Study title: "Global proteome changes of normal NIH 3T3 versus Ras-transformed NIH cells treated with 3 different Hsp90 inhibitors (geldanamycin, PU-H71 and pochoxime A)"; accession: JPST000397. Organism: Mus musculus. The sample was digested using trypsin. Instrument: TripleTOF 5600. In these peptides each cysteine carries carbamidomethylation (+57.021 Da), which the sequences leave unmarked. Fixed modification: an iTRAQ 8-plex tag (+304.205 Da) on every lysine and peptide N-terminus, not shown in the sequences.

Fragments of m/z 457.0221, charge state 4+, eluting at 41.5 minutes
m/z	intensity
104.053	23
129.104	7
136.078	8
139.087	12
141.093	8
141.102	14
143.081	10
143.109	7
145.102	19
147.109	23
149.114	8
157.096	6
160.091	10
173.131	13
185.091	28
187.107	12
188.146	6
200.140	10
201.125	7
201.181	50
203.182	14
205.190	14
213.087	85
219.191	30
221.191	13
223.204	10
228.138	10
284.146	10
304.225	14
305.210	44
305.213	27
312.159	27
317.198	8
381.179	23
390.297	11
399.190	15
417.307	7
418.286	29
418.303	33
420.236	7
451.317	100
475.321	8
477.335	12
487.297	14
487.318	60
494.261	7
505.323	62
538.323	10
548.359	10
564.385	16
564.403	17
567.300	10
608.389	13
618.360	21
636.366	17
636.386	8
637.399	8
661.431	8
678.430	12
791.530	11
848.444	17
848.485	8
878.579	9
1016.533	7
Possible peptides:
  ISMPDVSLNLK (99%)
Modifications: only the fixed ones
Elemental formula: C67[13C]14H141N19[15N]2O23S
Calculated monoisotopic mass: 1824.0640 Da
Explained intensity: 38%
Cleavages seen: 7 of 10
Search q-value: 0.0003
Source protein: AHNAK nucleoprotein (Ahnak, E9Q616)
Protein's organism: Mus musculus
Neutral mass: 1824.059 Da
Residues the ladder does not order: P4-D5, V6-S7, L8-N9
Ion assignments:
451.317 → y1
505.323 → b2
487.318 → b2-H2O
305.210 → cleaved tag
418.303 → b1
104.053 → imm. M
618.360 → b3-H2O
848.444 → b5
636.366 → b3
564.403 → y2
477.335 → a2
791.530 → y4
390.297 → a1
538.323 → y7-NH3++
661.431 → y3-NH3
1016.533 → b7-H2O